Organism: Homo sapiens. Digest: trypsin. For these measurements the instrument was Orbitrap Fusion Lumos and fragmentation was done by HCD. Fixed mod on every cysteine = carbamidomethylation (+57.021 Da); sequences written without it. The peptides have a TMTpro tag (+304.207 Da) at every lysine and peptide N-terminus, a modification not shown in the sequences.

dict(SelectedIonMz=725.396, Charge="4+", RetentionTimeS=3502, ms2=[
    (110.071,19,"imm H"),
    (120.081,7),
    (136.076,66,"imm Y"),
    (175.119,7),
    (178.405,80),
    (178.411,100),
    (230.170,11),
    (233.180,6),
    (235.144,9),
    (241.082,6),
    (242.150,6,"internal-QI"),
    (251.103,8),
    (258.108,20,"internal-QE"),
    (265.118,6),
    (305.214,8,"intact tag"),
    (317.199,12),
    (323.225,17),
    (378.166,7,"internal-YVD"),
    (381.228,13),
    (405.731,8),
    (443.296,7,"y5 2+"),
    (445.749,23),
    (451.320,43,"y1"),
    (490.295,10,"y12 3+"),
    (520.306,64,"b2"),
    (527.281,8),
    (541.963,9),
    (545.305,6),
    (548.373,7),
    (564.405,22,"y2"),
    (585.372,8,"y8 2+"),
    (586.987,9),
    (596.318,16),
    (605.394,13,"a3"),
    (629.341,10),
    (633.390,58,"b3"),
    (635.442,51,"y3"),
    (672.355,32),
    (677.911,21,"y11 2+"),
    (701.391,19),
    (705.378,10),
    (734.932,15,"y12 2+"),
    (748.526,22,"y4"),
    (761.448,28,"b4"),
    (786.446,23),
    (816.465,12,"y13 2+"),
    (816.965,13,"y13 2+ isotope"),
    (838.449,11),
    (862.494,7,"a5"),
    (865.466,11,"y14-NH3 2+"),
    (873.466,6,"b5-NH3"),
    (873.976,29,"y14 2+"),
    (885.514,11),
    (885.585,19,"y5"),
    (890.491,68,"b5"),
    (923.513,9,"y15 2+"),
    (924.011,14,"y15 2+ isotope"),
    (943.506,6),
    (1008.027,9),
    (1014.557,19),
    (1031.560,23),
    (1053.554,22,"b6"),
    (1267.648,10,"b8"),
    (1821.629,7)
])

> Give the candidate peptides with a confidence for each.
SQIQEYVDYNGGAGVQHIALK
Match confidence: 99%

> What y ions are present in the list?
y1, y2, y3, y4, y5, y8, y11, y12, y13, y14 and y15.

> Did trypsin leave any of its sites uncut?
Count: 0.

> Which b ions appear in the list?
b2, b3, b4, b5, b6 and b8.